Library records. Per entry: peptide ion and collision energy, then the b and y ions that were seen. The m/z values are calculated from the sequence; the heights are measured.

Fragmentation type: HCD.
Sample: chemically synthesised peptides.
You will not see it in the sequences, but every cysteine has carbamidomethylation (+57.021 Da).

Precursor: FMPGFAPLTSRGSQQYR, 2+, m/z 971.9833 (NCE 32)
* '175.12','259' [y(1)]
* '279.12','88' [b(2)]
* '338.18','51' [y(2)]
* '433.19','29' [b(4)]
* '466.24','33' [y(3)]
* '491.25','12' [y(8)++]
* '541.77','16' [y(9)++]
* '580.26','32' [b(5)]
* '594.30','24' [y(4)]
* '646.84','150' [y(11)++]
* '651.30','64' [b(6)]
* '681.33','24' [y(5)]
* '682.36','86' [y(12)++]
* '738.35','133' [y(6)]
* '739.37','19' [b(14)++]
* '755.89','47' [y(13)++]
* '832.93','999' [y(15)++]
* '898.45','110' [y(16)++]
* '981.49','18' [y(8)]
* '1205.61','37' [b(11)]
* '1292.67','75' [y(11)]
* '1363.71','23' [y(12)]
* '1605.78','19' [b(15)]
* '1664.85','24' [y(15)]
* '1768.85','45' [b(16)]

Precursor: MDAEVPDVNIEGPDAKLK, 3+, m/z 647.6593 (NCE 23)
* '147.11','6' [y(1)]
* '247.07','227' [b(2)]
* '318.11','82' [b(3)]
* '447.15','98' [b(4)]
* '459.33','14' [y(4)]
* '546.22','108' [b(5)]
* '671.41','12' [y(6)]
* '698.38','999' [y(13)++]
* '728.43','72' [y(7)]
* '747.91','269' [y(14)++]
* '812.43','144' [y(15)++]
* '847.95','457' [y(16)++]
* '905.47','335' [y(17)++]
* '971.41','38' [b(9)]
* '1395.75','37' [y(13)]

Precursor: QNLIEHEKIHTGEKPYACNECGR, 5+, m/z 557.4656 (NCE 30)
* '175.12','176' [y(1)]
* '232.14','391' [y(2)]
* '243.11','119' [b(2)]
* '392.17','999' [y(3)]
* '521.21','513' [y(4)]
* '563.72','108' [y(9)++]
* '635.26','461' [y(5)]
* '720.80','156' [y(12)++]
* '729.33','295' [y(18)+++]
* '771.33','285' [y(13)++]
* '772.35','270' [y(19)+++]
* '795.29','278' [y(6)]
* '810.04','130' [y(20)+++]
* '839.86','126' [y(14)++]
* '866.32','146' [y(7)]
* '1126.44','163' [y(9)]

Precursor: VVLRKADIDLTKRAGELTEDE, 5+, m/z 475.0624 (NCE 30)
* '148.06','999' [y(1)]
* '199.14','236' [b(2)]
* '263.09','291' [y(2)]
* '334.23','46' [b(6)++]
* '391.75','203' [b(7)++]
* '448.29','112' [b(8)++]
* '503.65','28' [b(13)+++]
* '505.80','424' [b(9)++]
* '546.33','62' [b(15)+++]
* '562.35','137' [b(10)++]
* '589.35','922' [b(16)+++]
* '612.87','44' [b(11)++]
* '627.04','825' [b(17)+++]
* '660.72','519' [b(18)+++]
* '703.74','141' [b(19)+++]
* '782.49','214' [b(7)]
* '883.52','301' [b(16)++]
* '895.57','40' [b(8)]
* '940.06','91' [b(17)++]
* '990.58','38' [b(18)++]
* '1010.60','136' [b(9)]

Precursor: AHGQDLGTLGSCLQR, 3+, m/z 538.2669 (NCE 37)
* '175.12','132' [y(1)]
* '209.10','212' [b(2)]
* '255.11','10' [b(5)++]
* '266.12','39' [b(3)]
* '288.65','33' [y(4)++]
* '303.18','89' [y(2)]
* '311.65','12' [b(6)++]
* '332.17','19' [y(5)++]
* '340.16','12' [b(7)++]
* '360.68','4' [y(6)++]
* '390.69','24' [b(8)++]
* '394.18','49' [b(4)]
* '416.26','129' [y(3)]
* '509.21','224' [b(5)]
* '519.25','4' [b(11)++]
* '576.29','183' [y(4)]
* '622.29','127' [b(6)]
* '663.32','218' [y(5)]
* '679.32','152' [b(7)]
* '720.35','999' [y(6)]
* '780.36','143' [b(8)]
* '833.43','138' [y(7)]
* '893.45','7' [b(9)]
* '934.48','24' [y(8)]
* '950.47','9' [b(10)]
* '991.50','35' [y(9)]

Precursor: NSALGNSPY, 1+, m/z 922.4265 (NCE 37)
* '182.08','33' [y(1)]
* '202.08','897' [b(2)]
* '273.12','699' [b(3)]
* '279.13','999' [y(2)]
* '366.17','125' [y(3)]
* '386.20','41' [b(4)]
* '443.22','68' [b(5)]
* '480.21','3' [y(4)]
* '537.23','8' [y(5)]
* '557.27','5' [b(6)]
* '644.30','10' [b(7)]
* '650.31','2' [y(6)]

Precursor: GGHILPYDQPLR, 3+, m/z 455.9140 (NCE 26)
* '115.05','5' [b(2)]
* '175.12','165' [y(1)]
* '193.13','230' [y(3)++]
* '239.64','14' [b(5)++]
* '252.11','108' [b(3)]
* '257.16','15' [y(4)++]
* '288.17','344' [b(6)++]
* '288.20','63' [y(2)]
* '314.67','32' [y(5)++]
* '365.19','231' [b(4)]
* '369.70','78' [b(7)++]
* '385.26','999' [y(3)]
* '396.21','1' [y(6)++]
* '427.21','138' [b(8)++]
* '444.73','65' [y(7)++]
* '478.28','361' [b(5)]
* '491.24','14' [b(9)++]
* '501.27','3' [y(8)++]
* '513.31','180' [y(4)]
* '539.77','1' [b(10)++]
* '575.33','100' [b(6)]
* '596.31','64' [b(11)++]
* '628.34','208' [y(5)]
* '738.39','67' [b(7)]
* '791.40','34' [y(6)]
* '853.42','48' [b(8)]
* '888.46','5' [y(7)]
* '981.48','18' [b(9)]

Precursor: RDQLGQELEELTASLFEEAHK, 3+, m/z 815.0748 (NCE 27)
* '284.17','253' [y(2)]
* '470.75','254' [b(8)++]
* '480.74','212' [y(8)++]
* '513.28','280' [b(4)]
* '535.27','205' [b(9)++]
* '599.79','625' [b(10)++]
* '613.29','209' [y(5)]
* '656.33','414' [b(11)++]
* '687.85','188' [y(12)++]
* '698.36','492' [b(6)]
* '706.85','623' [b(12)++]
* '760.36','916' [y(6)]
* '785.89','228' [b(14)++]
* '827.40','349' [b(7)]
* '873.43','435' [y(15)++]
* '873.45','435' [y(7)]
* '940.48','206' [b(8)]
* '960.48','999' [y(8)]
* '1031.52','985' [y(9)]
* '1069.53','338' [b(9)]
* '1132.56','670' [y(10)]
* '1198.57','579' [b(10)]

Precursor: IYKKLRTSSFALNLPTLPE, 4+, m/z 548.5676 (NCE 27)
* '148.06','225' [y(1)]
* '245.11','858' [y(2)]
* '277.15','17' [b(2)]
* '358.20','68' [y(3)]
* '432.59','37' [b(11)+++]
* '459.24','15' [y(4)]
* '470.28','41' [b(12)+++]
* '508.30','189' [b(13)+++]
* '539.32','83' [b(9)++]
* '545.99','99' [b(14)+++]
* '556.30','447' [y(5)]
* '612.02','48' [b(16)+++]
* '612.86','63' [b(10)++]
* '648.38','561' [b(11)++]
* '693.39','18' [y(18)+++]
* '704.92','348' [b(12)++]
* '761.94','999' [b(13)++]
* '818.48','355' [b(14)++]
* '917.53','135' [b(16)++]

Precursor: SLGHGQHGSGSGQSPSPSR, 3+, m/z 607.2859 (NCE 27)
* '201.12','121' [b(2)]
* '272.15','278' [y(5)++]
* '315.66','102' [y(6)++]
* '387.69','180' [b(8)++]
* '395.20','75' [b(4)]
* '431.20','200' [b(9)++]
* '446.24','65' [y(4)]
* '459.71','147' [b(10)++]
* '503.23','173' [b(11)++]
* '531.74','115' [b(12)++]
* '543.29','999' [y(5)]
* '595.77','612' [b(13)++]
* '620.79','51' [y(13)++]
* '630.32','579' [y(6)]
* '639.28','638' [b(14)++]
* '713.33','193' [y(15)++]
* '717.34','130' [b(7)]
* '731.33','55' [b(16)++]
* '758.38','109' [y(7)]
* '781.86','83' [y(16)++]
* '810.37','662' [y(17)++]
* '815.40','185' [y(8)]
* '902.43','50' [y(9)]
* '959.45','138' [y(10)]
* '1046.49','105' [y(11)]
* '1062.47','56' [b(12)]
* '1103.51','96' [y(12)]
* '1190.53','44' [b(13)]
* '1277.56','46' [b(14)]